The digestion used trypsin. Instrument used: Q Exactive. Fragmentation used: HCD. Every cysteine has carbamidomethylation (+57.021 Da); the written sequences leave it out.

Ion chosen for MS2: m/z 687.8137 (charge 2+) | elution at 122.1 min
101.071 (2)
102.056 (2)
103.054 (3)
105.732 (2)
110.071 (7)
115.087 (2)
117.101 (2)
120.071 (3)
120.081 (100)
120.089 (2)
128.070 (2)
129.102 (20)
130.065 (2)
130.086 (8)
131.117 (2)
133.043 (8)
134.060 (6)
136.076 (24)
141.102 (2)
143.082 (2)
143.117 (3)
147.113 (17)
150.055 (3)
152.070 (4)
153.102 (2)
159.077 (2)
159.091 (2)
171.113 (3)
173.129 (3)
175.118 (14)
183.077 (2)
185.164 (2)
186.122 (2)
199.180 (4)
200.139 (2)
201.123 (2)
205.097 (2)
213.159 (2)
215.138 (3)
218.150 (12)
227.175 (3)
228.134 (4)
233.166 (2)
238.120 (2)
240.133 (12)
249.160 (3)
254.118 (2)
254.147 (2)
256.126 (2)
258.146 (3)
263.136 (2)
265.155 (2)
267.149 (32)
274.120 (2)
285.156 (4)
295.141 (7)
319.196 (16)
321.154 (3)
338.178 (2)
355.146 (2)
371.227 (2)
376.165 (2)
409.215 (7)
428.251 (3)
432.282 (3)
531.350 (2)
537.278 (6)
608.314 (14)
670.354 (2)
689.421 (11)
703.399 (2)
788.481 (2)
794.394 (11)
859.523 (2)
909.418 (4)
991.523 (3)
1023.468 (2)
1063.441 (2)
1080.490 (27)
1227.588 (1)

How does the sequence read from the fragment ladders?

The precursor appears at m/z 687.8137 with charge 2+; its neutral mass is 1373.613 Da.

Reading from the C-terminal end, the y series starts at water plus a proton (19.018):
y1 175.118: +156.100 = R
y2 338.178: +163.060 = Y
y3 409.215: +71.037 = A
y4 537.278: +128.063 = Q
y5 608.314: +71.036 = A
y6 794.394: +186.080 = W
y7 909.418: +115.024 = D
y8 1023.468: +114.050 = N
y9 1080.490: +57.022 = G
Intact peptide (MH+) less the final y ion: 294.13 = possibly F + F

Partial sequence: {294.13}GNDWAQAYR.

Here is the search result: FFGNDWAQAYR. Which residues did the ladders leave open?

294.13 Da is FF, whose residues add up to 294.137.
The whole peptide comes to 1373.615 Da, against 1373.613 measured.

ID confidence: 99%
Peak assignments:
ion	m/z
y1	175.118
y2	338.178
y3	409.215
y4	537.278
y5	608.314
y6	794.394
y7	909.418
y8	1023.468
y9	1080.490
b2	295.141
y2-NH3	321.154
y9-NH3	1063.441
a2	267.149
int FG	205.097
Imm-Q	101.071
Imm-F	120.081
Imm-Y	136.076
Imm-W	159.091